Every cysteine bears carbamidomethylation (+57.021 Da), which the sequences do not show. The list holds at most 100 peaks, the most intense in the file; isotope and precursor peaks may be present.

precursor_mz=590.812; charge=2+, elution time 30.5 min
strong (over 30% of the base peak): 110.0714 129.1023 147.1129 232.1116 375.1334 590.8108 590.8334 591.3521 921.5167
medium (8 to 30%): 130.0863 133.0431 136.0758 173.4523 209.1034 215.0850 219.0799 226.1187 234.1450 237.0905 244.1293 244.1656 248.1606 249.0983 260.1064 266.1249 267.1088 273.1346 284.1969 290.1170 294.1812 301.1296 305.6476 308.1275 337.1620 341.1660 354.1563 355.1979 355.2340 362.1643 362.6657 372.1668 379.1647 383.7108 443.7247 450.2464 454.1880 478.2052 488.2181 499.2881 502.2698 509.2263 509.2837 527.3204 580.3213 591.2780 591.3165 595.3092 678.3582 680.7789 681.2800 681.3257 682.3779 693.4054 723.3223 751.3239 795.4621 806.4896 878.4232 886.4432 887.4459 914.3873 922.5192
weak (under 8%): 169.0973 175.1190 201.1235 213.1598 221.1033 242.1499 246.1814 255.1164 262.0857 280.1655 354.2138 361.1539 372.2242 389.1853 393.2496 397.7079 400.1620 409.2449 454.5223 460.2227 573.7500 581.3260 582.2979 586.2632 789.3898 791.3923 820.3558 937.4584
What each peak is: 147.1129 = y1, 244.1656 = y2, 372.2242 = y3, 509.2837 = y4, 580.3213 = y5, 693.4054 = y6, 806.4896 = y7, 921.5167 = y8, 260.1064 = b2, 375.1334 = b3, 488.2181 = b4, 937.4584 = b8, 129.1023 = y1-18, 130.0863 = y1-17, 354.2138 = y3-18, 355.1979 = y3-17, 791.3923 = b7-18, 460.2227 = b8-18^2, 133.0431 = a1, 232.1116 = a2, 582.2979 = parent-17^2, 590.8108 = parent^2, 337.1620 = AHQ internal, 450.2464 = LAHQ internal, 110.0714 = immonium H, 581.3260 = y5 13C, 591.3165 = parent^2 13C, 922.5192 = y8 13C
Hits:
1. CVDLLAHQPK | confident, 99%
Calculated mass: 1179.6070 Da; Explained intensity: 42%; Bonds covered: 8 of 9; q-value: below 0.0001; Precursor neutral mass: 1179.609 Da; Stretches of unproven order: C1-V2

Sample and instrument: The study's record names Sulfurospirillum multivorans and Sulfurospirillum cavolei NBRC 109482. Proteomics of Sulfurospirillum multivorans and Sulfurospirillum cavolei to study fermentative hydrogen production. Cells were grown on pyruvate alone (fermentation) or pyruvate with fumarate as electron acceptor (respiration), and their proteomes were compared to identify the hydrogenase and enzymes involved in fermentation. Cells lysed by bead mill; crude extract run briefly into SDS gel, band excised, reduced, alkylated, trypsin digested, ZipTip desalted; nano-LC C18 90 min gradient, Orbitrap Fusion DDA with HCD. Recorded for this sample: material: cells; extract: crude extract, short SDS gel cleanup. The proteins underwent trypsin digestion. Acquisition: HCD on Orbitrap Fusion.